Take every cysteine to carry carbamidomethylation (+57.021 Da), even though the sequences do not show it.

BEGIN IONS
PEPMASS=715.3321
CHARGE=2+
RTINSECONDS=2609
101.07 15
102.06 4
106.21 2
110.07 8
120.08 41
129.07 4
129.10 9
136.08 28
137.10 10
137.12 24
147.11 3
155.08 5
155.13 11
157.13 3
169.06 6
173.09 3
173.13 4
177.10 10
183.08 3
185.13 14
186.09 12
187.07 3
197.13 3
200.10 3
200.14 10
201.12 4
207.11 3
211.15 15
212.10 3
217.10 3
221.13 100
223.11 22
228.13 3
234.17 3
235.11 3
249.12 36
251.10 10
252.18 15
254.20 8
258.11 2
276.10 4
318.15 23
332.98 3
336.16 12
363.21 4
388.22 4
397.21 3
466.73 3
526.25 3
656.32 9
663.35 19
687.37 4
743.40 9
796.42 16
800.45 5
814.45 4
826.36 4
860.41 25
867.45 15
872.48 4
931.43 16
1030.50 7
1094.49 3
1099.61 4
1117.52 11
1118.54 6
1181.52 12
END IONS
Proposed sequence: TFSYAGFEM[Oxidation]QPK[Label:13C(6)15N(2)] (firm, 99%)
Modifications: oxidation on M9 and a heavy SILAC label on K12; Molecular formula: C59[13C]6H92N12[15N]2O20S; Calculated monoisotopic mass: 1428.6475 Da; Precursor mass error: +1.5 ppm; Share of listed intensity explained: 60%; Bonds covered: 7 of 11; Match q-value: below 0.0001; Protein match: T-complex protein 1 subunit eta (CCT7, Q99832); Residues: 219-230; Measured neutral mass: 1428.650 Da; Residues whose order the peaks leave open: T1-F2, G6-F7, E8-Q10
Ions assigned:
101.07	imm Q
102.06	imm E
120.08	imm F
129.07	int AG
136.08	imm Y
137.12	y1-H2O
155.13	y1
207.11	int FS-CO
217.10	int FS-H2O
221.13	a2
223.11	int SY-CO
234.17	y2-H2O
235.11	int FS
249.12	b2
251.10	int SY
252.18	y2
276.10	int M[Oxidation]Q
318.15	b3-H2O
336.16	b3
363.21	y3-NH3
656.32	y5
860.41	y7
931.43	y8
1030.50	y9-CH4SO

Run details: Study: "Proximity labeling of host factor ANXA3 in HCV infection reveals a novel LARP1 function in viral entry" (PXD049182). The sample was digested using trypsin. Instrument: Q Exactive; fragmentation: HCD.